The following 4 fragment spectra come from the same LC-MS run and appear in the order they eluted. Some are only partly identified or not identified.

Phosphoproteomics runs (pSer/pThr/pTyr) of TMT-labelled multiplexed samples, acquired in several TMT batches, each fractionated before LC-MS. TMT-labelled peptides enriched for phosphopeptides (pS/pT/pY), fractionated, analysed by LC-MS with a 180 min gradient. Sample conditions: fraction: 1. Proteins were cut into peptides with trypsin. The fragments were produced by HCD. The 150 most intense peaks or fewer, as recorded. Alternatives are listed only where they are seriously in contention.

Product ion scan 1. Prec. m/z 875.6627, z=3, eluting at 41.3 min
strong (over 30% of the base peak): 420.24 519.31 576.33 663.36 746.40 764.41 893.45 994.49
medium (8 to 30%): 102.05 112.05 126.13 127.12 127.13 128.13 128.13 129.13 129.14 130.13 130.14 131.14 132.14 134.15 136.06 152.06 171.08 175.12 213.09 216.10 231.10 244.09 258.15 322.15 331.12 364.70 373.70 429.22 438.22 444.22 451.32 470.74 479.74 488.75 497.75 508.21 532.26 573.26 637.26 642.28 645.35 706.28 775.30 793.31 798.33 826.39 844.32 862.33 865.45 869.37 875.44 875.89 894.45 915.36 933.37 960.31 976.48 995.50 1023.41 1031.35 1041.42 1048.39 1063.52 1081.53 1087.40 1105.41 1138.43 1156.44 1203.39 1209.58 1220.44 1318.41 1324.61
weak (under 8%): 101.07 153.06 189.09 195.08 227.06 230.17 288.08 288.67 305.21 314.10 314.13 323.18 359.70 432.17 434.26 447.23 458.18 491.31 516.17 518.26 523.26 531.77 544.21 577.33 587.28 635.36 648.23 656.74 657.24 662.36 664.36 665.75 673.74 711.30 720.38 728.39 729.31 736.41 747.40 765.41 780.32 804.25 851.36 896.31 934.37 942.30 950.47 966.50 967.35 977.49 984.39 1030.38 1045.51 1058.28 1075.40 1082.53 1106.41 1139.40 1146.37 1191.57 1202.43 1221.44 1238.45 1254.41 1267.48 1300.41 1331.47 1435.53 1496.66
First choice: [TMTpro]-DVGSTETSQDGDAS[Phospho]SS[Phospho]EGEM[Oxidation]R (confidence 95%)
Modified residues: a TMTpro tag on the N-terminus, phosphorylation on S14, phosphorylation on S16 and oxidation on M20 | Precursor error: -5.0 ppm | Matched intensity: 60%
Assigned peaks:
imm(Q)	101.07
imm(E)	102.05
reporter ion	126.13
reporter ion	127.12
reporter ion	127.13
reporter ion	128.13
reporter ion	128.13
reporter ion	129.13
reporter ion	129.14
reporter ion	130.13
reporter ion	130.14
reporter ion	131.14
reporter ion	132.14
reporter ion	134.15
y2-NH3^2	153.06
internal ST-H2O	171.08
y1	175.12
internal ST	189.09
internal TE-H2O	213.09
internal SQ	216.10
internal TE	231.10
internal QD	244.09
y2-CH4SO	258.15
internal DGD	288.08
whole tag	305.21
y2	322.15
internal SQD	331.12
b1	420.24
internal TSQD	432.17
y4-CH4SO	444.22
a2	491.31
y4	508.21
y9-H3PO4^2	516.17
b2	519.31
y5-CH4SO	573.26
b3	576.33
b3 isotope	577.33
a4	635.36
y5	637.26
b4-H2O	645.35
b4	663.36
b4 isotope	664.36
y6-H3PO4	706.28
a5	736.41
b5-H2O	746.40
b5-H2O isotope	747.40
b5	764.41
b5 isotope	765.41
y7-H3PO4	793.31
y6	804.25
a6	865.45
b6	893.45
b6 isotope	894.45
y8-H3PO4	960.31
a7	966.50
b7-H2O	976.48
b7-H2O isotope	977.49
b7	994.49
b7 isotope	995.50
y9-H3PO4	1031.35
y8	1058.28
b8-H2O	1063.52
b8	1081.53
b8 isotope	1082.53
y10-H3PO4	1146.37
b9-H2O	1191.57
y11-H3PO4	1203.39
b9	1209.58
y12-H3PO4	1318.41
b10	1324.61
b12	1496.66

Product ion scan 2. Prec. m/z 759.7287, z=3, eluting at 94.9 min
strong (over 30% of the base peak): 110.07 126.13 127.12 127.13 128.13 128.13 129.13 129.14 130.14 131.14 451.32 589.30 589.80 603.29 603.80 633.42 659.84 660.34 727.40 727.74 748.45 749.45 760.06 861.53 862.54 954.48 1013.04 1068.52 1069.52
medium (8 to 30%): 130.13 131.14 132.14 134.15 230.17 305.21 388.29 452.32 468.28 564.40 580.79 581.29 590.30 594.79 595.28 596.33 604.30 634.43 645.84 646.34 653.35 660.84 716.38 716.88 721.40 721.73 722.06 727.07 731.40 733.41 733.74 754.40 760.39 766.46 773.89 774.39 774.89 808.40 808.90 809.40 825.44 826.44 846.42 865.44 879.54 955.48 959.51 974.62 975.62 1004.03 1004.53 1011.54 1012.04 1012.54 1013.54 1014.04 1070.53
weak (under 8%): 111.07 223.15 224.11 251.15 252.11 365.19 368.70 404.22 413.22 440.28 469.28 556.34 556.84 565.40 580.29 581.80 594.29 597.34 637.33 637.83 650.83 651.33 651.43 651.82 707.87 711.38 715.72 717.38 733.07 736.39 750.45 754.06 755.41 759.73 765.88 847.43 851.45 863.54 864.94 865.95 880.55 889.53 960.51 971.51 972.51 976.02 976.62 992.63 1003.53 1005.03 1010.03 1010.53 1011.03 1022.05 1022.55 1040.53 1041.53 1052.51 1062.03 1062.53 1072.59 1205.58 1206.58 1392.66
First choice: [TMTpro]-YQGTAENHLIDS[Phospho]IK[TMTpro] (confidence 99%)
Modified residues: a TMTpro tag on the N-terminus, phosphorylation on S12 and a TMTpro tag on K14 | Precursor error: -2.5 ppm | Matched intensity: 70%
Assigned peaks:
imm(H)	110.07
imm(H) isotope	111.07
reporter ion	126.13
reporter ion	127.12
reporter ion	127.13
reporter ion	128.13
reporter ion	128.13
reporter ion	129.13
reporter ion	129.14
reporter ion	130.13
reporter ion	130.14
reporter ion	131.14
reporter ion	131.14
reporter ion	132.14
reporter ion	134.15
internal HL-CO	223.15
internal NH-CO	224.11
internal HL	251.15
internal NH	252.11
whole tag	305.21
internal NHL	365.19
a1	440.28
y1	451.32
y1 isotope	452.32
b1	468.28
b1 isotope	469.28
y7-H3PO4^2	556.34
y7-H3PO4^2 isotope	556.84
y2	564.40
y2 isotope	565.40
b8-H2O^2	594.29
b8-NH3^2	594.79
b8-NH3^2 isotope	595.28
b2	596.33
b2 isotope	597.34
b8^2	603.29
b8^2 isotope	603.80
b8^2 2nd isotope	604.30
y3-H3PO4	633.42
y3-H3PO4 isotope	634.43
b9-H2O^2	650.83
b9-NH3^2	651.33
b9-NH3^2 isotope	651.82
b3	653.35
b9^2	659.84
b9^2 isotope	660.34
b9^2 2nd isotope	660.84
b10-NH3^2	707.87
b10^2	716.38
b10^2 isotope	716.88
b10^2 2nd isotope	717.38
prec-H3PO4^3	727.07
y3	731.40
b4-H2O	736.39
y4-H3PO4	748.45
y4-H3PO4 isotope	749.45
y4-H3PO4 2nd isotope	750.45
prec-NH3^3	754.06
b4	754.40
b4 isotope	755.41
prec^3	759.73
b11^2	773.89
b11^2 isotope	774.39
b11^2 2nd isotope	774.89
b5	825.44
b5 isotope	826.44
y4	846.42
y4 isotope	847.43
y5-H3PO4	861.53
y5-H3PO4 isotope	862.54
y5-H3PO4 2nd isotope	863.54
b13-H3PO4^2	864.94
b6	954.48
b6 isotope	955.48
y5	959.51
y5 isotope	960.51
y6-H3PO4	974.62
y6-H3PO4 isotope	975.62
y6-H3PO4 2nd isotope	976.62
a7	1040.53
a7 isotope	1041.53
b7	1068.52
b7 isotope	1069.52
b7 2nd isotope	1070.53
y6	1072.59
b8	1205.58
b8 isotope	1206.58

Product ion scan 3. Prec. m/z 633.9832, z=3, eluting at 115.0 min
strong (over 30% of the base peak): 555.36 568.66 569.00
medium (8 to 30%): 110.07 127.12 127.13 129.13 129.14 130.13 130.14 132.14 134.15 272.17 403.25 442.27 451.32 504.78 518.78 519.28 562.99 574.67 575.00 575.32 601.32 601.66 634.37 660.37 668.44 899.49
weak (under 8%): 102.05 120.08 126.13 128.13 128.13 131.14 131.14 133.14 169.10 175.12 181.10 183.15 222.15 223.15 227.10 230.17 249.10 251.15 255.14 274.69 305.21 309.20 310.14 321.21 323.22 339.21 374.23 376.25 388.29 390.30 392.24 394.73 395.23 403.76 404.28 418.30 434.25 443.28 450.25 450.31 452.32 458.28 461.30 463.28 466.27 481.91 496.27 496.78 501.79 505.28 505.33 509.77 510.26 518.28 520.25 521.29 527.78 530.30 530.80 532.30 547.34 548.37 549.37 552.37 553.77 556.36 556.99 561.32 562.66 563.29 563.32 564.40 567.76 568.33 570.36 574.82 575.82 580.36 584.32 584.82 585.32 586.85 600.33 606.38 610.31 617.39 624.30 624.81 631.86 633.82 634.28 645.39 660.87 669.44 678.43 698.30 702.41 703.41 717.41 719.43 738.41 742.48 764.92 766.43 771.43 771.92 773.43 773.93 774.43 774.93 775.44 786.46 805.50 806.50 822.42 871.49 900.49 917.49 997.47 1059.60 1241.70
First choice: [TMTpro]-SAS[Phospho]LGS[Phospho]QHLLGLPR (confidence 95%)
Modified residues: a TMTpro tag on the N-terminus, phosphorylation on S3 and phosphorylation on S6 | Precursor error: -3.3 ppm | Matched intensity: 37%
Assigned peaks:
imm(H)	110.07
reporter ion	126.13
reporter ion	127.12
reporter ion	127.13
reporter ion	128.13
reporter ion	128.13
reporter ion	129.13
reporter ion	129.14
reporter ion	130.13
reporter ion	130.14
reporter ion	131.14
reporter ion	131.14
reporter ion	132.14
reporter ion	133.14
reporter ion	134.15
y1	175.12
y2-NH3	255.14
y2	272.17
whole tag	305.21
b1	392.24
y7^2	403.25
y7^2 isotope	403.76
y4	442.27
y4 isotope	443.28
b2	463.28
y9-H3PO4^2	501.79
y10-H3PO4^2	530.30
y10-H3PO4^2 isotope	530.80
b3-H3PO4	532.30
y5	555.36
y5 isotope	556.36
b8-H3PO4^2	567.76
y11-H3PO4^2	586.85
prec-H3PO4^3	601.32
prec-H3PO4^3 isotope	601.66
b9-H3PO4^2	624.30
b9-H3PO4^2 isotope	624.81
b4-H3PO4	645.39
y6	668.44
y6 isotope	669.44
b5-H3PO4	702.41
b5-H3PO4 isotope	703.41
y7	805.50
y7 isotope	806.50
b7-H3PO4	997.47
y10-H3PO4	1059.60

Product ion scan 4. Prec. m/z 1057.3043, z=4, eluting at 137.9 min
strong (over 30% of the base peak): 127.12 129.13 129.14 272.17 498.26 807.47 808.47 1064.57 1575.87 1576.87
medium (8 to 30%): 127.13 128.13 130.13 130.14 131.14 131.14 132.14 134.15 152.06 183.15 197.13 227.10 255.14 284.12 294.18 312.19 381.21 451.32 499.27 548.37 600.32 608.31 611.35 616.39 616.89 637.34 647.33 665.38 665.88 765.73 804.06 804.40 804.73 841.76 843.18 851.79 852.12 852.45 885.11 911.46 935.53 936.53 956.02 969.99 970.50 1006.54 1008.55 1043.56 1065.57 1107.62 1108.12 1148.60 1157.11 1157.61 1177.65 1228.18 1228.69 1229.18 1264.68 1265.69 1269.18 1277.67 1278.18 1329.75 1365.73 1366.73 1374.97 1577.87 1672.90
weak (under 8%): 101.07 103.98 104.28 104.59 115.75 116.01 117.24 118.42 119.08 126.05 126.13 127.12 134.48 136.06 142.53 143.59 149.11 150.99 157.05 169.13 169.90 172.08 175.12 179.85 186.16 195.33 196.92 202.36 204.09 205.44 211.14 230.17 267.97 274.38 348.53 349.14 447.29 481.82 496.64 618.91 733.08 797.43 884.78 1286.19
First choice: [TMTpro]-K[TMTpro]SS[Phospho]VRT[Phospho]PESVVSTGPELQPLTSIEQPVIPEPR (confidence 60%); alternatively [TMTpro]-K[TMTpro]S[Phospho]SVRT[Phospho]PESVVSTGPELQPLTSIEQPVIPEPR (confidence 30%)
Assigned peaks (top candidate):
imm(Q)	101.07
reporter ion	126.13
reporter ion	127.12
reporter ion	127.12
reporter ion	127.13
reporter ion	128.13
reporter ion	129.13
reporter ion	129.14
reporter ion	130.13
reporter ion	130.14
reporter ion	131.14
reporter ion	131.14
reporter ion	132.14
reporter ion	134.15
y1	175.12
y2-NH3	255.14
y2	272.17
internal GPE	284.12
internal PLT-H2O	294.18
internal PLT	312.19
b3-H3PO4^2	447.29
y4	498.26
y4 isotope	499.27
y5	611.35
b6-H3PO4^2	665.38
b6-H3PO4^2 isotope	665.88
b16^3	804.06
b16^3 isotope	804.40
b16^3 2nd isotope	804.73
y7	807.47
y7 isotope	808.47
b17^3	841.76
b10-H2O^2	911.46
y8	935.53
y8 isotope	936.53
b11^2	969.99
b11^2 isotope	970.50
b14-H3PO4^2	1043.56
y9	1064.57
y9 isotope	1065.57
y10	1177.65
y11	1264.68
y11 isotope	1265.69
b6-H3PO4	1329.75
y12	1365.73
y12 isotope	1366.73
y14	1575.87
y14 isotope	1576.87
y14 2nd isotope	1577.87